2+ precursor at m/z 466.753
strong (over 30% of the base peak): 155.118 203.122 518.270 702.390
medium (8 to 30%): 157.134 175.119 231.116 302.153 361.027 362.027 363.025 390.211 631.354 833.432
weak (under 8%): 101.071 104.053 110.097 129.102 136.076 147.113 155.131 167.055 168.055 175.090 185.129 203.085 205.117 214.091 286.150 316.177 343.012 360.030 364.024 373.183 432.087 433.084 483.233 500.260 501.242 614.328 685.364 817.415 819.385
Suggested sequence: VMAIQSQR
Certainty: 99%
Elemental formula: C38H69N13O12S
Calculated mass: 931.4909 Da
Bond coverage: 6 of 7
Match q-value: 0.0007
Taxon: Clostridioides difficile
Observed mass: 931.491 Da
Order not shown by the fragments: S6-Q7
Peak annotations: [(101.071, "immonium Q"), (104.053, "immonium M"), (157.134, "int AI-CO"), (175.090, "int MA-CO"), (175.119, "y1"), (185.129, "int AI"), (203.085, "int MA"), (203.122, "a2"), (231.116, "b2"), (286.150, "y2-NH3"), (302.153, "b3"), (316.177, "y5++"), (373.183, "y3-NH3"), (390.211, "y3"), (500.260, "y4-H2O"), (501.242, "y4-NH3"), (518.270, "y4"), (614.328, "y5-NH3"), (631.354, "y5"), (685.364, "y6-NH3"), (702.390, "y6"), (833.432, "y7")]

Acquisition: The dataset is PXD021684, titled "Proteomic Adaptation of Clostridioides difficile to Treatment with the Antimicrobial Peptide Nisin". Biological source: Clostridioides difficile 630. Sample conditions: strain: 630Δerm; genotype: wild type; material: cells; medium: brain heart infusion; treatment: none (control, before nisin); time: 0 min; extract: membrane fraction; method: Q Exactive, top10 DDA. Peptides were produced with trypsin as the protease. For these spectra the fragmentation method was HCD.